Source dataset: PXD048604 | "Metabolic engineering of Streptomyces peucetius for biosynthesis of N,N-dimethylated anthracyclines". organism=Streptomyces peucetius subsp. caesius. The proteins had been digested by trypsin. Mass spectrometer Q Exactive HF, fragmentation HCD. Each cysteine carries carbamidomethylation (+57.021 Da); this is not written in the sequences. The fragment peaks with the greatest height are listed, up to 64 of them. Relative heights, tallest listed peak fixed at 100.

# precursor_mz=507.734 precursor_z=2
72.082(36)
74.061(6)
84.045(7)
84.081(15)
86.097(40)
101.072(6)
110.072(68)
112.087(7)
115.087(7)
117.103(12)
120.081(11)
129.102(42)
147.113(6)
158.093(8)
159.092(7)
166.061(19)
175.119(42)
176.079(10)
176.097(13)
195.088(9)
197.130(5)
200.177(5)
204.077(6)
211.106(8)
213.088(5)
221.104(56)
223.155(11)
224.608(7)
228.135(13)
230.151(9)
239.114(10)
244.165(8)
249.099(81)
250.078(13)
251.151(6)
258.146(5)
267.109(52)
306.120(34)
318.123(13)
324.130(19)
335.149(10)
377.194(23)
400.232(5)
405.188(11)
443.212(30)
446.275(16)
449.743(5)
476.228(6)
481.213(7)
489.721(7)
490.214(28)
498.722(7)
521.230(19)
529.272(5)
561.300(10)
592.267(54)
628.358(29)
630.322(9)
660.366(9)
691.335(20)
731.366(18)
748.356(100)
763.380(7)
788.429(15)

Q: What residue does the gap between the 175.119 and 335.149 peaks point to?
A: A difference of 160.030 is observed; it matches cysteine (C) with carbamidomethylation, residue mass 160.031.

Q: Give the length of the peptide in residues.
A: It contains 8 residues.

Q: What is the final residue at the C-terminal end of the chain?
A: Residue: arginine (R).

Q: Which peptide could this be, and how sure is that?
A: EHGVAWCR
ID confidence: very high, 99%

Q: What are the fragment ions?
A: {"imm. V": 72.082, "imm. E-H2O": 84.045, "imm. H": 110.072, "imm. R-NH3": 112.087, "y1-NH3": 158.093, "imm. W": 159.092, "y1": 175.119, "internal HG": 195.088, "internal GVA": 228.135, "a2": 239.114, "b2-H2O": 249.099, "b2": 267.109, "b3-H2O": 306.120, "y2-NH3": 318.123, "b3": 324.130, "y2": 335.149, "b4-H2O": 405.188, "y7++": 443.212, "b5-H2O": 476.228, "precursor-H2O++": 498.722, "y3": 521.230, "y4": 592.267, "y5": 691.335, "y6": 748.356}

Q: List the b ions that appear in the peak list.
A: b2 and b3.

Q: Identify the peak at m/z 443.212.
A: m/z 443.212 is identified as y7++, representing the last 7 residues (HGVAWCR), charge 2+.

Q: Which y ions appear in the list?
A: y1, y2, y3, y4, y5, y6 and y7.